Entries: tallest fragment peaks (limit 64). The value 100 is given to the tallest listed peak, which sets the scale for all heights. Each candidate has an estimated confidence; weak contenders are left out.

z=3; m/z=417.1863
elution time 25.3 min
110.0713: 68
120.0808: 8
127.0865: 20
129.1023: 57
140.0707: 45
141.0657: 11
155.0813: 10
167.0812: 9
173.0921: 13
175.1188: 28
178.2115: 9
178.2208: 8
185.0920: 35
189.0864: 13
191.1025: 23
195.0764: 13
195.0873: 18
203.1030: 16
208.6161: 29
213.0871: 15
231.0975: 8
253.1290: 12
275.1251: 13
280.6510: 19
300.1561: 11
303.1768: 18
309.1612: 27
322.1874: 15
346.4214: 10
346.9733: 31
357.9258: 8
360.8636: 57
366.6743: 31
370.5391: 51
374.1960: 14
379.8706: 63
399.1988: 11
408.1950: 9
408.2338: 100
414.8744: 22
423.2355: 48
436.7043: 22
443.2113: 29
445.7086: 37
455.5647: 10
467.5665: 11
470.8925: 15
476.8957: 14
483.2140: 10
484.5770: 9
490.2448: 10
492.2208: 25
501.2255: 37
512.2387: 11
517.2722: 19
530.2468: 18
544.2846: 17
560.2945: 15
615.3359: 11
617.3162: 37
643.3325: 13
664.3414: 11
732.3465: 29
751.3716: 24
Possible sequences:
- ETEGTDGHTFR - 99%
Modified residues: none
Error: -0.0 ppm
Share of listed intensity explained: 33%
Backbone bonds with an ion: 8 of 10
Protein match: Nucleoside diphosphate phosphatase ENTPD5 (ENTPD5, O75356)
Species: Homo sapiens
Order taken from the database: E1-T2, G4-T5
Marked peaks:
110.0713  imm H
423.2355  y3
501.2255  y9-H2O²⁺
617.3162  y5
445.7086  y8²⁺
366.6743  y6²⁺
732.3465  y6
175.1188  y1
309.1612  y5²⁺
436.7043  y8-H2O²⁺
280.6510  y4²⁺
203.1030  a2
560.2945  y4
322.1874  y2
213.0871  b2-H2O
300.1561  y5-H2O²⁺
408.1950  y7-H2O²⁺
120.0808  imm F
231.0975  b2

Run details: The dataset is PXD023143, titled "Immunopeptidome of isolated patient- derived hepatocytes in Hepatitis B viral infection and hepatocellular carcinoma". Species sampled: Homo sapiens. The study maps HLA class I peptides presented by primary hepatocytes isolated from liver tissue of patients with HBV infection and/or hepatocellular carcinoma, to find HBV-derived and tumour-associated antigen peptides for immunotherapy. Hepatocytes from tumour-free and tumour tissues were isolated without perfusion, HLA-I complexes were immunoprecipitated, and the eluted peptides were identified by LC-MS/MS. Sample details: extract: HLA-I bound peptides (immunoprecipitation). No protease step here; the peptides were measured undigested. Note that the data were acquired on Orbitrap Fusion Lumos with HCD fragmentation.